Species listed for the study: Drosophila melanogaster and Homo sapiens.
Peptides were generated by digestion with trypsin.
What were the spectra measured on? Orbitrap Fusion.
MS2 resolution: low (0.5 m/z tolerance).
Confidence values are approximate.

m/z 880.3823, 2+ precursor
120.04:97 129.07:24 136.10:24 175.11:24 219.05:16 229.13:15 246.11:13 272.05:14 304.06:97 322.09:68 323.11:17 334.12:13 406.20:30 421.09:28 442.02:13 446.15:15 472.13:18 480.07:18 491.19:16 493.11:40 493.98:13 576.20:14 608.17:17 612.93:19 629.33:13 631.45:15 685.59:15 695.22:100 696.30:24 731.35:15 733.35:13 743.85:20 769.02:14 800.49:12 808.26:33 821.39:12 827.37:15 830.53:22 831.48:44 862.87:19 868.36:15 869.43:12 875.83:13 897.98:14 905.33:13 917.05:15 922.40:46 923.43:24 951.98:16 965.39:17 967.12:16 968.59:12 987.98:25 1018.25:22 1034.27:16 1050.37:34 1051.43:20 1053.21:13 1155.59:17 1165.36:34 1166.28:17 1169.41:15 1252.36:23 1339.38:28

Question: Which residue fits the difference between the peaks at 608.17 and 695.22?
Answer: For a gap of 87.05, the match is serine (S), with residue mass 87.03.

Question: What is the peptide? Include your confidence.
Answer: SSFVSSDQNLSDSC(cam)AR, probability 99%

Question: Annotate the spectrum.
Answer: 120.04: imm. F; 175.11: y1 or b2; 229.13: y2-NH3; 246.11: y2; 304.06: b3-H2O; 322.09: b3; 406.20: y3; 421.09: b4; 480.07: a5; 493.11: y4; 493.98: y4+i; 608.17: y5; 695.22: y6; 696.30: y6+i; 808.26: y7; 905.33: y8-NH3; 922.40: y8; 923.43: y8+i; 1050.37: y9; 1051.43: y9+i; 1165.36: y10; 1166.28: y10+i; 1252.36: y11; 1339.38: y12

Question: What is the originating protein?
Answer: Molybdopterin synthase catalytic subunit (Mocs2B, Q9VBX2, Drosophila melanogaster), residues 206 to 221.

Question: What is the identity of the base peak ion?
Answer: The peak at m/z 695.22 belongs to y6, i.e. the last 6 residues (SDSCAR), charge 1+.